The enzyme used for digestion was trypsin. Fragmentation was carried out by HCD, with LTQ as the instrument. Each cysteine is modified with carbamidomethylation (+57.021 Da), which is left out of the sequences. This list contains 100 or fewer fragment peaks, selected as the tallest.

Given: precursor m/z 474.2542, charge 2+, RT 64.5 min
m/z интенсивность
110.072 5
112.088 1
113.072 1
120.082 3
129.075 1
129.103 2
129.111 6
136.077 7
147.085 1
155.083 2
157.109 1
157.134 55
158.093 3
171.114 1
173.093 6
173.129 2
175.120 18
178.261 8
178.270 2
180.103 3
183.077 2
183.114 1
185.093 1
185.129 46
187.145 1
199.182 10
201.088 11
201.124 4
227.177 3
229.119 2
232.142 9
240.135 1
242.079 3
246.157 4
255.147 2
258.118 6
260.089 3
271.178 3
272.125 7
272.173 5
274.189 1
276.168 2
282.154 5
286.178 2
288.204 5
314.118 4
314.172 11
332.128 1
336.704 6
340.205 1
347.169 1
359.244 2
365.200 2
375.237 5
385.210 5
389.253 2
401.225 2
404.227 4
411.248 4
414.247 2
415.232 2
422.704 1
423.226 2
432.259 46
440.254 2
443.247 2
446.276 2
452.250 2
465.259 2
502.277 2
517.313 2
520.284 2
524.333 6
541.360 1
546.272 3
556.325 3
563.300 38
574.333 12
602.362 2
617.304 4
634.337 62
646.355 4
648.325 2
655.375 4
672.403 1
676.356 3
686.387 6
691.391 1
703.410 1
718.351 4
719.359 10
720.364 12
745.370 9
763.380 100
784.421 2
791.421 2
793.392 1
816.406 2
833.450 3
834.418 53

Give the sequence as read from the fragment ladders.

The precursor appears at m/z 474.2542 with charge 2+; its neutral mass is 946.494 Da.

Reading from the C-terminal end, the y series starts at water plus a proton (19.018):
y1 175.120: +156.102 = R
y2 288.204: +113.084 = L/I
y3 375.237: +87.033 = S
y4 432.259: +57.022 = G
y5 563.300: +131.041 = M
y6 634.337: +71.037 = A
y7 763.380: +129.043 = E
y8 834.418: +71.038 = A
What is left from the last y ion to MH+: 113.08 = L/I

Reading from the N-terminal end, the b series starts at a proton (1.007):
b2 185.129: +184.122 = a gap that could be A + L/I
b3 314.172: +129.043 = E
b4 385.210: +71.038 = A

Record: peptide LAEAMGSLR, matched; mass 946.491 Da, calculated. The ladders do not distinguish L from I.

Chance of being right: 99%
Labelled peaks:
m/z 763.380: y7
m/z 634.337: y6
m/z 157.134: a2
m/z 834.418: y8
m/z 185.129: b2
m/z 432.259: y4
m/z 563.300: y5
m/z 175.120: y1
m/z 201.088: int AE
m/z 314.172: b3
m/z 745.370: y7-H2O
m/z 272.125: int AEA
m/z 173.093: int AE-CO
m/z 375.237: y3
m/z 288.204: y2
m/z 282.154: y5(2+)
m/z 385.210: b4
m/z 617.304: y6-NH3
m/z 314.118: int EAM-H2O
m/z 201.124: int SL
m/z 158.093: y1-NH3
m/z 546.272: y5-NH3
m/z 271.178: y2-NH3
m/z 816.406: y8-H2O
m/z 183.077: int AE-H2O
m/z 415.232: y4-NH3
m/z 286.178: a3
m/z 173.129: int SL-CO
m/z 414.247: y4-H2O
m/z 112.088: immonium R-NH3
m/z 157.109: y1-H2O
m/z 332.128: int EAM
m/z 183.114: int SL-H2O